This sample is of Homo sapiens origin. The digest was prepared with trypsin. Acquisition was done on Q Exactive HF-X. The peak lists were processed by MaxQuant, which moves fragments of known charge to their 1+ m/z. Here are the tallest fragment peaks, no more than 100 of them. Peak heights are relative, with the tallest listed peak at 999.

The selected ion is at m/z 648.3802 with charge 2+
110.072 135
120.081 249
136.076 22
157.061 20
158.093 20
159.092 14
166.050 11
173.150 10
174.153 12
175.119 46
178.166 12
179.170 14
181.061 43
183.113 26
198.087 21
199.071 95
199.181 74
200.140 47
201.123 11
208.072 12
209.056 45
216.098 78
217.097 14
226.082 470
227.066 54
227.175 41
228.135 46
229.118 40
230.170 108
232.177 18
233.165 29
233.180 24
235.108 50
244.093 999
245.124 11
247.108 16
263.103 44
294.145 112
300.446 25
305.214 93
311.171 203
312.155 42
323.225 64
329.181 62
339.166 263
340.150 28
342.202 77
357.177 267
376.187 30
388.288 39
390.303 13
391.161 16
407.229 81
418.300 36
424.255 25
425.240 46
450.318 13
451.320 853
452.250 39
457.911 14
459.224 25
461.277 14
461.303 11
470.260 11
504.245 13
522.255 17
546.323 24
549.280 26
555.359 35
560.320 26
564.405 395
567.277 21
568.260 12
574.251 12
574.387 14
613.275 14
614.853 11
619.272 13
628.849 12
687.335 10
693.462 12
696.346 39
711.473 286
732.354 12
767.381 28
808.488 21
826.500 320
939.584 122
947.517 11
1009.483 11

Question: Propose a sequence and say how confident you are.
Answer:
#1 ENLLDFIK(tmtpro) [99%]

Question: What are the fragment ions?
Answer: 451.320 is y1+, 564.405 is y2+, 711.473 is y3+, 826.500 is y4+, 939.584 is y5+, 244.093 is b2+, 357.177 is b3+, 470.260 is b4+, 732.354 is b6+, 693.462 is y3-H2O+, 808.488 is y4-H2O+, 226.082 is b2-H2O+, 227.066 is b2-NH3+, 339.166 is b3-H2O+, 340.150 is b3-NH3+, 452.250 is b4-H2O+, 567.277 is b5-H2O+, 568.260 is b5-NH3+, 216.098 is a2+, 329.181 is a3+, 199.181 is int. LL-CO, 200.140 is int. NL-CO, 201.123 is int. LD-CO, 227.175 is int. LL, 228.135 is int. NL, 229.118 is int. LD, 235.108 is int. DF-CO, 263.103 is int. DF, 342.202 is int. LLD, 376.187 is int. LDF, 120.081 is imm(F), 305.214 is whole tag

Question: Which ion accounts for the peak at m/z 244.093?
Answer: m/z 244.093 is identified as b2+, representing the first 2 residues (EN), charge 1+.